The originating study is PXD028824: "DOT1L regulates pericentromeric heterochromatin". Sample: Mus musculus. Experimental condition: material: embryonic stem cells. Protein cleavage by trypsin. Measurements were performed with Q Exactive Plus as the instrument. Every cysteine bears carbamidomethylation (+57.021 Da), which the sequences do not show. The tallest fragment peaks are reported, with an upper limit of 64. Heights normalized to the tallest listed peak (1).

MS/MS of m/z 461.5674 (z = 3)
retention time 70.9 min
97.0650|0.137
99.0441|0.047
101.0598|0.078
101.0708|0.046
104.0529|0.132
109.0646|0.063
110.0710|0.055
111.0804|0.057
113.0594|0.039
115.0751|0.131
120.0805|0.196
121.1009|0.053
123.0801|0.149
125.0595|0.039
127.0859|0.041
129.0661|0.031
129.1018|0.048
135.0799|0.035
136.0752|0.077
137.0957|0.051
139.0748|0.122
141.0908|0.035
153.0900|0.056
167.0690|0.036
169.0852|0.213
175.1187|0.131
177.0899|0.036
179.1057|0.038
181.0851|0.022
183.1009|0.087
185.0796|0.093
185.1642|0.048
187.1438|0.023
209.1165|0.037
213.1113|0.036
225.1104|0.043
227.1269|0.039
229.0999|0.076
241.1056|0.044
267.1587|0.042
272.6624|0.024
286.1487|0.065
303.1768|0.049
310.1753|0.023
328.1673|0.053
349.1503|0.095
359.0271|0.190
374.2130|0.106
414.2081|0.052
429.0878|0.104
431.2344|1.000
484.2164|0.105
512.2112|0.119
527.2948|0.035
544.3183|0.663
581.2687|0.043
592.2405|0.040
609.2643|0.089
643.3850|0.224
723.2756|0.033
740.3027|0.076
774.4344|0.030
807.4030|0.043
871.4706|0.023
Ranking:
1. FSNYPMVLGAQR (99%)
Elemental formula: C62H95N17O17S; Calculated monoisotopic mass: 1381.6813 Da; Error: -0.6 ppm; Organism: Mus musculus; Observed mass: 1381.680 Da; Order taken from the database: F1-N3
Peak labels: y1 175.1187, y2 303.1768, y3 374.2130, y4 431.2344, y5 544.3183, y5²⁺ 272.6624, y6 643.3850, y7 774.4344, y8 871.4706, b3 349.1503, b4 512.2112, b5 609.2643, b6 740.3027, y2-NH3 286.1487, y4-NH3 414.2081, y5-NH3 527.2948, b5-NH3 592.2405, b6-NH3 723.2756, a4 484.2164, a5 581.2687, internal GA 129.0661, internal PM 229.0999, internal PMV 328.1673, immonium Q 101.0708, immonium M 104.0529, immonium F 120.0805, immonium Y 136.0752